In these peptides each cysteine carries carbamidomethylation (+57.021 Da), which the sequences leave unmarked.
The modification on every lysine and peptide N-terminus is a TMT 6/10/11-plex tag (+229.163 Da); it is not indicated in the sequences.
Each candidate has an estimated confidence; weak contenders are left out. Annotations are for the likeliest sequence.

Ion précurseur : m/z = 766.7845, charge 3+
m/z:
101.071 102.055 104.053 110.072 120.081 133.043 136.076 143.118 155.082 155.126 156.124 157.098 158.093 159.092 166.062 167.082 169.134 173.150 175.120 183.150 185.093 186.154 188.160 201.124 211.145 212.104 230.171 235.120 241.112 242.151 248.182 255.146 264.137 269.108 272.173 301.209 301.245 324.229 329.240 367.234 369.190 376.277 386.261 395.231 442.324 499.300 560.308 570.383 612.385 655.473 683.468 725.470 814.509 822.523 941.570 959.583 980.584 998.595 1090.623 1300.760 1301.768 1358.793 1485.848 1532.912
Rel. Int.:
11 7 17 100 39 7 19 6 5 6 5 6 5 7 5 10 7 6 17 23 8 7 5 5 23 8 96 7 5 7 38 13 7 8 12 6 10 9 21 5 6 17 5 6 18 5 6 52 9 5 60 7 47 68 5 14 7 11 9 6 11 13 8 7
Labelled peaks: 175.12 is y1, 272.17 is y2, 499.30 is y4, 612.39 is y5, 725.47 is y6, 822.52 is y7, 959.58 is y8, 1090.62 is y9, 1300.76 is y11, 329.24 is b1, 442.32 is b2, 570.38 is b3, 683.47 is b4, 814.51 is b5, 998.60 is b7, 158.09 is y1-NH3, 255.15 is y2-NH3, 369.19 is y3-NH3, 980.58 is b7-H2O, 301.25 is a1, 655.47 is a4, 157.10 is internal PS-CO, 167.08 is internal PS-H2O, 183.15 is internal PI-CO, 185.09 is internal PS, 211.15 is internal PI, 212.10 is internal NP, 235.12 is internal HP, 241.11 is internal MH-CO, 242.15 is internal IQ, 269.11 is internal MH, 324.23 is internal PLI, 395.23 is internal PSPI, 101.07 is imm Q, 104.05 is imm M, 110.07 is imm H, 230.17 is whole tag
Leading candidate: VIQLMPSPIMHPLILNPR
ID confidence: 0.99
Mods: only the fixed ones
Chemical formula: C103[13C]4H181N26[15N]O24S2
Mass error: -0.1 ppm
Share of listed intensity explained: 74%
From protein: Transcription factor ETV6 (ETV6, P41212)
Protein positions: 265-282
Species: Homo sapiens
Measured neutral mass: 2297.332 Da
Residues the ladder does not order: P6-S7, P8-I9, L15-N16

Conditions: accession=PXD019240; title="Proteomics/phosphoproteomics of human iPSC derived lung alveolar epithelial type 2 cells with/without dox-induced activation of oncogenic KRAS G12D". organism=Homo sapiens. Experimental condition: strain: iPSC line with NKX2-1 GFP and SFTPC tdTomato reporters; material: iPSC-derived alveolar epithelial type 2 cells; genotype: doxycycline-inducible KRAS G12D in AAVS1; extract: whole proteome; tmt mix: doxycycline vs vehicle. The proteins had been digested by trypsin. Acquired on Q Exactive HF-X. Processing: isotope clusters collapsed and converted to charge 1; other peaks left as measured.